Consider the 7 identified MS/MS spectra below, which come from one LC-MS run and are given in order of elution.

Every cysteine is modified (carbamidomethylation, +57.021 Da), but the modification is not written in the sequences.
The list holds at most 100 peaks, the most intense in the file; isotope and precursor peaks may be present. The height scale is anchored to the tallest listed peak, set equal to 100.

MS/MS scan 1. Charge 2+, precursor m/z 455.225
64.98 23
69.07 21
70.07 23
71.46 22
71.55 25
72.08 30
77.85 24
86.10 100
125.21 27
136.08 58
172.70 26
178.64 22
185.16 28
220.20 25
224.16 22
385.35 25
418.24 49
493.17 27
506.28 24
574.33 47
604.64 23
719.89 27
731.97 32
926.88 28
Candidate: GDYGVSVGR
Chance of being right: 90%
Chemical formula: C38H60N12O14
Share of listed intensity explained: 24%
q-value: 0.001
From protein: Nucleoside diphosphate kinase (ndk, P74494)
Location: 103-111
Measured neutral mass: 908.435 Da
Ion assignments: 136.08 immonium Y, 418.24 y4, 574.33 y6, 72.08 immonium V

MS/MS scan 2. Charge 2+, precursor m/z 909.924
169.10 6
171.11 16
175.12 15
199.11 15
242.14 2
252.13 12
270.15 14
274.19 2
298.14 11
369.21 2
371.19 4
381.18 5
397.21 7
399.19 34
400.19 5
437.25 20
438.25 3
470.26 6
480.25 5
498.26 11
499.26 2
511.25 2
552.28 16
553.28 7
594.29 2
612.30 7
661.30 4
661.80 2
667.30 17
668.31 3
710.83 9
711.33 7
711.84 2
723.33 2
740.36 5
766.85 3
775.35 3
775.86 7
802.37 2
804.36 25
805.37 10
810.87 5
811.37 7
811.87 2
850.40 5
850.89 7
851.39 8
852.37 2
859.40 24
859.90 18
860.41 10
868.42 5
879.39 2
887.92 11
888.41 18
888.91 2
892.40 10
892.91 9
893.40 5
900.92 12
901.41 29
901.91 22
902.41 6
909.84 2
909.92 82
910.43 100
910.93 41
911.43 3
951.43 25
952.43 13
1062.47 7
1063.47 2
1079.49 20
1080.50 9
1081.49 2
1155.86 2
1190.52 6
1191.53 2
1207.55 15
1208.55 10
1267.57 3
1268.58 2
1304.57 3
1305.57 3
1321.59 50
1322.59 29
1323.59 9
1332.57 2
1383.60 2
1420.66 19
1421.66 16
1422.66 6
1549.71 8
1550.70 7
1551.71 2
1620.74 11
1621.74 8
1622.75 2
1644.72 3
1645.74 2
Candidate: TPAEVNQQFHDDYVR
Chance of being right: 99%
Chemical formula: C79H115N23O27
Share of listed intensity explained: 91%
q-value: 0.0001
From protein: phosphoglycerate mutase (2,3-diphosphoglycerate-dependent) (sll0395, Q55734)
Location: 93-107
Measured neutral mass: 1817.833 Da
Ion assignments: 910.43 p++ iso1, 909.92 p++, 1321.59 y10, 910.93 p++ iso2, 399.19 b4, 901.41 p-NH3++, 1322.59 y10 iso1, 804.36 y6, 951.43 y7, 859.40 y14++, 901.91 p-NH3++ iso1, 1079.49 y8, 437.25 y3, 1420.66 y11, 859.90 y14++ iso1, 667.30 y5, 552.28 y4, 1421.66 y11 iso1, 171.11 a2, 1207.55 y9, 175.12 y1, 199.11 b2, 270.15 b3, 952.43 y7 iso1, 900.92 p-H2O++, 252.13 b3-H2O, 298.14 int. PAE, 1620.74 y13, 498.26 b5, 1208.55 y9 iso1, 805.37 y6 iso1, 860.41 y14++ iso2, 710.83 y11++, 1323.59 y10 iso2, 1080.50 y8 iso1, 1549.71 y12, 1621.74 y13 iso1, 851.39 y14-NH3++ iso1, 397.21 int. PAEV, 612.30 b6, 811.37 y13++ iso1, 711.33 y11++ iso1, 850.89 y14-NH3++, 1062.47 y8-NH3, 553.28 y4 iso1, 902.41 p-NH3++ iso2, 470.26 a5, 169.10 int. PA, 1190.52 y9-NH3, 1422.66 y11 iso2, 740.36 b7, 400.19 b4 iso1, 480.25 b5-H2O, 868.42 b8, 810.87 y13++, 381.18 b4-H2O, 661.30 y10++, 371.19 a4, 775.35 y12++, 766.85 y12-NH3++, 1305.57 y10-NH3 iso1, 911.43 p++ iso3, 1267.57 b11, 668.31 y5 iso1, 1644.72 b14, 1304.57 y10-NH3, 438.25 y3 iso1, 661.80 y10++ iso1, 499.26 b5 iso1, 274.19 y2, 1191.53 y9-NH3 iso1, 1622.75 y13 iso2, 711.84 y11++ iso2, 1063.47 y8-NH3 iso1, 1268.58 b11 iso1, 802.37 y13-NH3++, 511.25 int. PAEVN, 594.29 b6-H2O, 723.33 b7-NH3

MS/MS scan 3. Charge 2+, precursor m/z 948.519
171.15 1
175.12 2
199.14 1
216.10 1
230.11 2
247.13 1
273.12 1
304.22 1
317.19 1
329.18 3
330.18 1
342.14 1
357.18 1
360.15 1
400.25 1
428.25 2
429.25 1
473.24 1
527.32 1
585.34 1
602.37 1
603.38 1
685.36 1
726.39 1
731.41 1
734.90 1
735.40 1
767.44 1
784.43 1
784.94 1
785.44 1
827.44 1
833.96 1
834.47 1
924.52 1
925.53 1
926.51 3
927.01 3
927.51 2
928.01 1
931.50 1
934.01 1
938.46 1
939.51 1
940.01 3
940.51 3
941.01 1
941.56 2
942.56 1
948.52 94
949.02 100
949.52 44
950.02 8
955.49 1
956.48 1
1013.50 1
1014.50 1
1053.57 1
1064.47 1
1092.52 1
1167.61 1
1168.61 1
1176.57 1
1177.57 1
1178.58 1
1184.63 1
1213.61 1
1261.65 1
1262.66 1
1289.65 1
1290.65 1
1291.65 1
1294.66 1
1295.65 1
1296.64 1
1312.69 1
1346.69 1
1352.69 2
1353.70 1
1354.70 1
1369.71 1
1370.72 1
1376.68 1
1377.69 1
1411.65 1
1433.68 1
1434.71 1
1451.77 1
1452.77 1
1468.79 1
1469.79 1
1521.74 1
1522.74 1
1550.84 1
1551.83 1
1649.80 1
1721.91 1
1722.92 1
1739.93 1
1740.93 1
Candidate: TQVVVGQNEPIESALRR
Chance of being right: 99%
Chemical formula: C80H138N26O27
Share of listed intensity explained: 93%
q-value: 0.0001
From protein: Small ribosomal subunit protein bS21 (rpsU, P48949)
Location: 2-18
Measured neutral mass: 1895.023 Da
Ion assignments: 949.02 p++ iso1, 948.52 p++, 949.52 p++ iso2, 950.02 p++ iso3, 940.01 p-NH3++, 329.18 b3, 940.51 p-NH3++ iso1, 230.11 b2, 428.25 b4, 175.12 y1, 1352.69 y12-NH3, 941.56 y8, 939.51 p-H2O++, 602.37 y5, 941.01 p-NH3++ iso2, 1353.70 y12-NH3 iso1, 1451.77 y13-NH3, 171.15 int. VV-CO, 924.52 y8-NH3, 1721.91 b16, 1369.71 y12, 199.14 int. VV, 1722.92 b16 iso1, 942.56 y8 iso1, 1452.77 y13-NH3 iso1, 527.32 b5, 955.49 b9, 1167.61 y10-NH3, 1468.79 y13, 1295.65 y11-NH3, 685.36 y12++, 1550.84 y14-NH3, 784.94 y14++ iso1, 834.47 y15++ iso1, 925.53 y8-NH3 iso1, 956.48 b9 iso1, 1370.72 y12 iso1, 1551.83 y14-NH3 iso1, 833.96 y15++, 603.38 y5 iso1, 1469.79 y13 iso1, 784.43 y14++, 1434.71 b14-H2O, 1354.70 y12-NH3 iso2, 429.25 b4 iso1, 1294.66 b12, 330.18 b3 iso1, 585.34 y5-NH3, 1312.69 y11, 1053.57 y9-NH3, 1168.61 y10-NH3 iso1, 1184.63 y10, 726.39 y13-NH3++, 400.25 a4, 785.44 y14++ iso2, 731.41 y6, 734.90 y13++, 938.46 b9-NH3

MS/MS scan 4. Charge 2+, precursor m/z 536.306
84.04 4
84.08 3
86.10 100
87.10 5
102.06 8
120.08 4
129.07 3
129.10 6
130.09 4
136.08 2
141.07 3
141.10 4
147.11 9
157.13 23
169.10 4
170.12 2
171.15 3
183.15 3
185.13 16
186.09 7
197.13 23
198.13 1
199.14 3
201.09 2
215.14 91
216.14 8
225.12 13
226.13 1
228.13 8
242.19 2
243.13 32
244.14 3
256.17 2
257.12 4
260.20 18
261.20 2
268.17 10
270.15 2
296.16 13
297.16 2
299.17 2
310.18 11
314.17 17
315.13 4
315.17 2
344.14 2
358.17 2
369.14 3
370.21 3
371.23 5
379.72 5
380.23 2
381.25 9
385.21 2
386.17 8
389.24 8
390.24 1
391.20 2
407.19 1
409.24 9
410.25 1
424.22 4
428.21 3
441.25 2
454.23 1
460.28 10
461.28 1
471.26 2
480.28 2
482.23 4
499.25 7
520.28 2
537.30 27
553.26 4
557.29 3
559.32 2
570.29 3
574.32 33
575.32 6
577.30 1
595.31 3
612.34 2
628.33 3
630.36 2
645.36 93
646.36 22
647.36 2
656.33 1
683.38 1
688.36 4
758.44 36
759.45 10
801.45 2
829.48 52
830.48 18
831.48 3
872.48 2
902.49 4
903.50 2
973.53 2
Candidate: ELALANAELK
Chance of being right: 99%
Chemical formula: C47H82N12O16
Share of listed intensity explained: 80%
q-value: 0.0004
From protein: DNA ligase (lig, P73196)
Location: 291-300
Measured neutral mass: 1070.597 Da
Ion assignments: 86.10 immonium L/I, 645.36 y6, 215.14 a2, 829.48 y8, 758.44 y7, 574.32 y5, 243.13 b2, 157.13 int. LA-CO, 646.36 y6 iso1, 260.20 y2, 830.48 y8 iso1, 314.17 b3, 185.13 int. LA, 296.16 b3-H2O, 225.12 b2-H2O, 759.45 y7 iso1, 460.28 y4, 147.11 y1, 409.24 b4-H2O, 216.14 a2 iso1, 386.17 int. ANAE, 102.06 a1, 389.24 y3, 186.09 int. AN, 575.32 y5 iso1, 129.10 y1-H2O, 371.23 y3-H2O, 87.10 immonium L/I iso1, 379.72 y7++, 315.13 int. NAE, 257.12 int. ANA, 130.09 y1-NH3, 84.04 immonium E-H2O, 370.21 int. ALAN, 244.14 b2 iso1, 595.31 b6-NH3, 84.08 immonium K-NH3, 557.29 y5-NH3, 628.33 y6-NH3, 428.21 int. NAEL, 831.48 y8 iso2, 480.28 b5-H2O, 647.36 y6 iso2, 315.17 b3 iso1, 242.19 y2-H2O, 299.17 int. LAN, 612.34 b6, 261.20 y2 iso1, 201.09 int. AE, 256.17 int. ALA, 297.16 b3-H2O iso1, 380.23 y7++ iso1, 683.38 b7, 461.28 y4 iso1, 226.13 b2-H2O iso1, 410.25 b4-H2O iso1, 390.24 y3 iso1

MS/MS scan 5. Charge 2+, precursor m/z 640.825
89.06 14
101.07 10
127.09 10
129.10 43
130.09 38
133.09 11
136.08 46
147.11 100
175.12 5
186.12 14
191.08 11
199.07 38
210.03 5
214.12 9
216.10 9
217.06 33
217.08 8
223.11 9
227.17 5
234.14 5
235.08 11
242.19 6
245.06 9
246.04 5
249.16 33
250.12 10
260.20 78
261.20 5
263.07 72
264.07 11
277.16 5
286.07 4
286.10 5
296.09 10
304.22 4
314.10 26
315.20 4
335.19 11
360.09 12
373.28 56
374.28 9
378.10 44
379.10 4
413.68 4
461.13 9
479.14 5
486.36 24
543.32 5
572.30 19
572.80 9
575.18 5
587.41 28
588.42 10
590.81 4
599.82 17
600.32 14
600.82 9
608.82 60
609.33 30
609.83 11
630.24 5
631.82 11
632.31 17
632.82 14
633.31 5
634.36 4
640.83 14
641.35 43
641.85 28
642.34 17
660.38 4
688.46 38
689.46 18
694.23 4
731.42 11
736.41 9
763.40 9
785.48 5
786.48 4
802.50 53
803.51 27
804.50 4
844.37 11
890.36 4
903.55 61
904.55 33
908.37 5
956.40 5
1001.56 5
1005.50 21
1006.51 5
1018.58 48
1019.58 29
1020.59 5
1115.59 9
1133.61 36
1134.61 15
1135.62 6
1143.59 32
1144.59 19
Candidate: M[+15.9949]DDTNTTLLLK
Chance of being right: 99%
Chemical formula: C53H93N13O21S
Share of listed intensity explained: 69%
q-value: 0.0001
From protein: Slr1600 protein (slr1600, P72985)
Location: 1-11
Measured neutral mass: 1279.635 Da
Ion assignments: 147.11 y1, 260.20 y2, 263.07 b2, 903.55 y8, 608.82 p-CH4SO++, 373.28 y3, 802.50 y7, 1018.58 y9, 378.10 b3, 129.10 y1-H2O, 199.07 b2-CH4SO, 130.09 y1-NH3, 688.46 y6, 1133.61 y10, 904.55 y8 iso1, 609.33 p-CH4SO++ iso1, 1019.58 y9 iso1, 587.41 y5, 803.51 y7 iso1, 314.10 b3-CH4SO, 486.36 y4, 689.46 y6 iso1, 632.31 p-NH3++, 1134.61 y10 iso1, 632.82 p-NH3++ iso1, 640.83 p++, 360.09 b3-H2O, 235.08 a2, 264.07 b2 iso1, 631.82 p-H2O++, 609.83 p-CH4SO++ iso2, 844.37 b8-CH4SO, 588.42 y5 iso1, 216.10 int. TN, 374.28 y3 iso1, 1115.59 y10-H2O, 245.06 b2-H2O, 461.13 b4-H2O, 217.08 int. DT, 1135.62 y10 iso2, 242.19 y2-H2O, 575.18 b5-H2O, 785.48 y7-NH3, 633.31 p-NH3++ iso2, 227.17 int. LL, 479.14 b4, 1020.59 y9 iso2, 261.20 y2 iso1, 630.24 b6-CH4SO, 908.37 b8, 694.23 b6, 890.36 b8-H2O, 804.50 y7 iso2, 379.10 b3 iso1, 786.48 y7-NH3 iso1

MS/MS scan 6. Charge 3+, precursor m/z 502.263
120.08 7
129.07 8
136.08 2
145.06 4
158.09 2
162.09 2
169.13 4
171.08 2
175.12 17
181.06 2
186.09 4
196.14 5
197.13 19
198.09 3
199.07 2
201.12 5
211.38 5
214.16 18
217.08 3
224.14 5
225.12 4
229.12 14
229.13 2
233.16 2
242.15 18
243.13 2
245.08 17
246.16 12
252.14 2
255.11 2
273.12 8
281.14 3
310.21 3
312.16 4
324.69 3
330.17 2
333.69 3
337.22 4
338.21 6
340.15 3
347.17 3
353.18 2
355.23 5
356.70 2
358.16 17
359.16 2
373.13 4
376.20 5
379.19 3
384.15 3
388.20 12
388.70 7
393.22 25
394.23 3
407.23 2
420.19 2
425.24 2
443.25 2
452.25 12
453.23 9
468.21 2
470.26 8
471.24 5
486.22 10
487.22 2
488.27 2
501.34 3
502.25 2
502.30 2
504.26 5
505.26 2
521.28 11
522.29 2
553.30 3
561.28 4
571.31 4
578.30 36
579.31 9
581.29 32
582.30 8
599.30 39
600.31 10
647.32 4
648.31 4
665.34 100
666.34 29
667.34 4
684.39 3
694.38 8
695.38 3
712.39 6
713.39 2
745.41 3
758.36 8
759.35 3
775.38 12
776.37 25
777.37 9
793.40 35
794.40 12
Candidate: QILDEIQSGQFAR
Chance of being right: 99%
Chemical formula: C65H105N19O22
Share of listed intensity explained: 85%
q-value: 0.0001
From protein: Ketol-acid reductoisomerase (NADP(+)) (ilvC, P29107)
Location: 277-289
Measured neutral mass: 1503.767 Da
Ion assignments: 665.34 y6, 599.30 b5, 578.30 y5, 793.40 y7, 581.29 b5-H2O, 666.34 y6 iso1, 393.22 y3, 776.37 y7-NH3, 214.16 a2, 242.15 b2, 175.12 y1, 245.08 int. DE, 358.16 int. LDE, 229.12 int. LD, 775.38 y7-H2O, 452.25 b4-H2O, 246.16 y2, 388.20 y7-H2O++, 794.40 y7 iso1, 521.28 y4, 600.31 b5 iso1, 486.22 int. DEIQ, 453.23 b4-NH3, 579.31 y5 iso1, 777.37 y7-NH3 iso1, 694.38 b6-H2O, 470.26 b4, 582.30 b5-H2O iso1, 273.12 int. QSG, 120.08 immonium F, 388.70 y7-H2O++ iso1, 712.39 b6, 338.21 b3-NH3, 471.24 int. ILDE, 201.12 int. LD-CO, 376.20 y3-NH3, 355.23 b3, 504.26 y4-NH3, 224.14 b2-H2O, 186.09 int. GQ, 648.31 y6-NH3, 225.12 b2-NH3, 337.22 b3-H2O, 561.28 y5-NH3, 571.31 a5, 145.06 int. SG, 667.34 y6 iso2, 647.32 y6-H2O, 394.23 y3 iso1, 217.08 int. DE-CO, 281.14 y5-NH3++, 684.39 a6, 340.15 int. LDE-H2O, 695.38 b6-H2O iso1, 255.11 int. QSG-H2O, 359.16 int. LDE iso1, 229.13 y2-NH3, 522.29 y4 iso1, 487.22 int. DEIQ iso1, 505.26 y4-NH3 iso1, 713.39 b6 iso1, 158.09 y1-NH3, 243.13 int. EI, 420.19 int. SGQF

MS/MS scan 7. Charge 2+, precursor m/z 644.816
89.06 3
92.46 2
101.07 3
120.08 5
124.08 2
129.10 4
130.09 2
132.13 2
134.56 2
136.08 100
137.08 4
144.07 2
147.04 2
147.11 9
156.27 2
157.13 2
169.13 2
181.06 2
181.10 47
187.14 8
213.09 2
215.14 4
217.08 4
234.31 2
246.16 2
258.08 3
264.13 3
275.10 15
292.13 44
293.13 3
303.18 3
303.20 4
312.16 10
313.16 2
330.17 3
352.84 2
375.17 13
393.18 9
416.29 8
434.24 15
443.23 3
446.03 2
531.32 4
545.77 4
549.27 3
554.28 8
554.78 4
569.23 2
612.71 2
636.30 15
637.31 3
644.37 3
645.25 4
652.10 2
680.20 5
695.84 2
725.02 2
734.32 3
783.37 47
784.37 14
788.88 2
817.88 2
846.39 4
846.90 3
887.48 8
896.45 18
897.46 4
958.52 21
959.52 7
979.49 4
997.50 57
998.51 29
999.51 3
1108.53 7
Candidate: YQTIFSDMGVK
Chance of being right: 99%
Chemical formula: C58H89N13O18S
Share of listed intensity explained: 70%
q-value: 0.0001
From protein: Cyanophycinase (cphB, P73832)
Location: 56-66
Measured neutral mass: 1287.617 Da
Ion assignments: 136.08 immonium Y, 997.50 y9, 783.37 y7, 292.13 b2, 998.51 y9 iso1, 896.45 y8, 434.24 y4, 636.30 y6, 275.10 b2-NH3, 784.37 y7 iso1, 375.17 b3-H2O, 393.18 b3, 147.11 y1, 187.14 int. TI-CO, 554.28 y10-H2O++, 1108.53 y10-NH3, 120.08 immonium F, 897.46 y8 iso1, 554.78 y10-H2O++ iso1, 979.49 y9-H2O, 129.10 y1-H2O, 215.14 int. TI, 303.20 y3, 137.08 immonium Y iso1, 293.13 b2 iso1, 999.51 y9 iso2, 549.27 y5, 101.07 immonium Q, 264.13 a2, 637.31 y6 iso1, 130.09 y1-NH3

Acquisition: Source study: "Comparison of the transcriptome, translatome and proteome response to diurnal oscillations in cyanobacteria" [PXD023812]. Organism(s): Synechocystis sp. PCC 6803 substr. GT-I. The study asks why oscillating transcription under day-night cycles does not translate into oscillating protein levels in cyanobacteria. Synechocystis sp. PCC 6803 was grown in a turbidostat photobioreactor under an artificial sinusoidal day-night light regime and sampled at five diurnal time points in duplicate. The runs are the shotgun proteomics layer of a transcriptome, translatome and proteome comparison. The sample: strain: PCC 6803 substrain GT-I; material: cells; medium: BG-11; setting: turbidostat photobioreactor, artificial day-night light regime, 7% CO2. Proteins were digested with trypsin. The fragmentation method was HCD, and the measurements were made on Q Exactive HF.